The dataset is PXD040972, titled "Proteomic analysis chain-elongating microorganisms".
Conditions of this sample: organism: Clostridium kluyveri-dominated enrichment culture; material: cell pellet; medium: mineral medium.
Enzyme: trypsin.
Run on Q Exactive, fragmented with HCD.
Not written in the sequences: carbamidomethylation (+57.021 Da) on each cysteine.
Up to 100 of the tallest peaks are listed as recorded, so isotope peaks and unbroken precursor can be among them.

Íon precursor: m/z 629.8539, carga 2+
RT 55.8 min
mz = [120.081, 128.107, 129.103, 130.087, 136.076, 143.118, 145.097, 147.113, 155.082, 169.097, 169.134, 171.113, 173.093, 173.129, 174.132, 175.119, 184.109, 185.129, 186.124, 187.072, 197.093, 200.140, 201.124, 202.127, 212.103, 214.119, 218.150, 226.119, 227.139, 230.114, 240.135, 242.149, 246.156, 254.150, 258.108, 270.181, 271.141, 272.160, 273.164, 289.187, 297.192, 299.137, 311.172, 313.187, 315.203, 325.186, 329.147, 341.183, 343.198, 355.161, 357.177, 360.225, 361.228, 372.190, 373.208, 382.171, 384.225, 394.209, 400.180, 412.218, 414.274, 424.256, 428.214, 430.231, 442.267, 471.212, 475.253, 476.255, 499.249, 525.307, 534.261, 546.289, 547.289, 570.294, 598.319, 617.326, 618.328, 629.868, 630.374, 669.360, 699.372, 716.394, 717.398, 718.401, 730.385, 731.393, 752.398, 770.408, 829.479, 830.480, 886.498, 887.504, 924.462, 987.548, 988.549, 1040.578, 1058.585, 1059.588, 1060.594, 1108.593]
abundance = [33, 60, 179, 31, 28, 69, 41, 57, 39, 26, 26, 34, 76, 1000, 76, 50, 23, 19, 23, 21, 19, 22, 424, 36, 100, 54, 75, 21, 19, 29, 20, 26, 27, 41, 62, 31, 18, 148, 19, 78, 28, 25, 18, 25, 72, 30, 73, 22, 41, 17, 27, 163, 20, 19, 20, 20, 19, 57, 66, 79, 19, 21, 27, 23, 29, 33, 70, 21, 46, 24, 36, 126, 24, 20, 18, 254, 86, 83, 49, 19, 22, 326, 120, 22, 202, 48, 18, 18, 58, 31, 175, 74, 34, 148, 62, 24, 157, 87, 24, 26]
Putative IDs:
1. SIATGIVAADAAAK, probability 0.99
Molecular formula: C54H95N15O19 | Calculated mass: 1257.6929 Da | Share of listed intensity explained: 77% | Bonds covered: 12 of 13 | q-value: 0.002
Annotation:
m/z 173.129: a(2)
m/z 201.124: b(2)
m/z 716.394: y(8)
m/z 617.326: y(7)
m/z 129.103: y(1)-H2O
m/z 886.498: y(10)
m/z 360.225: y(4)
m/z 1058.585: y(12)
m/z 272.160: b(3)
m/z 987.548: y(11)
m/z 546.289: y(6)
m/z 717.398: y(8) 13C
m/z 212.103: int. ATG-H2O
m/z 1059.588: y(12) 13C
m/z 618.328: y(7) 13C
m/z 412.218: b(5)-H2O
m/z 289.187: y(3)
m/z 174.132: a(2) 13C
m/z 173.093: int. AT
m/z 218.150: y(2)
m/z 887.504: y(10) 13C
m/z 329.147: int. AADA
m/z 475.253: y(5)
m/z 143.118: int. GI-CO
m/z 258.108: int. AAD
m/z 988.549: y(11) 13C
m/z 829.479: y(9)
m/z 147.113: y(1)
m/z 214.119: int. AAA
m/z 254.150: b(3)-H2O
m/z 145.097: int. AT-CO
m/z 343.198: y(4)-NH3
m/z 155.082: int. AT-H2O
m/z 202.127: b(2) 13C
m/z 171.113: int. GI
m/z 830.480: y(9) 13C
m/z 130.087: y(1)-NH3
m/z 270.181: int. GIV
m/z 230.114: int. ATG
m/z 357.177: int. VAAD
m/z 242.149: int. VAA
m/z 525.307: b(6)-H2O
m/z 547.289: y(6) 13C
m/z 1060.594: y(12) 13C2
m/z 1040.578: y(12)-H2O
m/z 430.231: b(5)
m/z 718.401: y(8) 13C2
m/z 699.372: y(8)-NH3
m/z 200.140: y(2)-H2O
m/z 476.255: y(5) 13C
m/z 187.072: int. AD
m/z 361.228: y(4) 13C
m/z 373.208: b(4)
m/z 185.129: int. IA
m/z 273.164: b(3) 13C